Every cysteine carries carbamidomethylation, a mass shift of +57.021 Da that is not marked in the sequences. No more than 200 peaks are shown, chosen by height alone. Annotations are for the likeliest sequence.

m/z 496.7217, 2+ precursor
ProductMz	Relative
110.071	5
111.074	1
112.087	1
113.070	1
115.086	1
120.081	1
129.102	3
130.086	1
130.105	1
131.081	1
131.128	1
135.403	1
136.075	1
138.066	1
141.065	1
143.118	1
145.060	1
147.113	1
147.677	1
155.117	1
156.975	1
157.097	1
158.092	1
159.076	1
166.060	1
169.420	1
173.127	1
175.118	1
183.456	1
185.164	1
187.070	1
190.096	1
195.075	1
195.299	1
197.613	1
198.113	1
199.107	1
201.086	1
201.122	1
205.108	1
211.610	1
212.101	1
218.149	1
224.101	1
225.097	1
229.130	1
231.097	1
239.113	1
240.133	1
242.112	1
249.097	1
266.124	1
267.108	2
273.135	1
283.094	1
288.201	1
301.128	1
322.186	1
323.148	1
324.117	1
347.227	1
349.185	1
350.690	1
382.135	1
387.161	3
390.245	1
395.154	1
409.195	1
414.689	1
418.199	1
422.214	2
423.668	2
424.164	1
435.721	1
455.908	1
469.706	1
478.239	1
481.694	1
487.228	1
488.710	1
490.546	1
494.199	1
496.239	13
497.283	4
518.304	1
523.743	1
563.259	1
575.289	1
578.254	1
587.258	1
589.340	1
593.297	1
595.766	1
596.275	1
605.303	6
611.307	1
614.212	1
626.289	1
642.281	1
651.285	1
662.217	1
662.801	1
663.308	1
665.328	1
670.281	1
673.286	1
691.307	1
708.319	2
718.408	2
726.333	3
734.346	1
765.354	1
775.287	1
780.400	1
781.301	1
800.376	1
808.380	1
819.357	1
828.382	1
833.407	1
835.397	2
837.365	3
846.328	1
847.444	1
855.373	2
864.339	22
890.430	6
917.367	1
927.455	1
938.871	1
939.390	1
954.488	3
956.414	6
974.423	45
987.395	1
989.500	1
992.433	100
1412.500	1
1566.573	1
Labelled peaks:
y1	147.11
y2	218.15
y5	611.31
y6	726.33
y7	855.37
b2	267.11
b3	382.14
b6	775.29
b7	846.33
b7++	423.67
y1-H2O	129.10
y1-NH3	130.09
y2-NH3	201.12
y5-H2O	593.30
y6-H2O	708.32
y7-H2O	837.37
b2-H2O	249.10
a2	239.11
parent	992.43
Imm-H	110.07
Imm-H M+1	111.07
y1-H2O M+1	130.11
Assignment: HEDELLAK with a calcium ion in place of two protons (+37.947 Da) (unlocalised) - 40%
Precursor neutral mass: 991.429 Da

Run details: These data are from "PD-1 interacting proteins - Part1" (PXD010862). Species: Mus musculus. The sample: material: CD4+ effector T cells; extract: Strep-Tactin affinity purification of PD-1 complexes. Proteins were subjected to digestion with trypsin. Acquired on Orbitrap Fusion Lumos. Charge deconvolution was applied to those fragments whose charge was readable.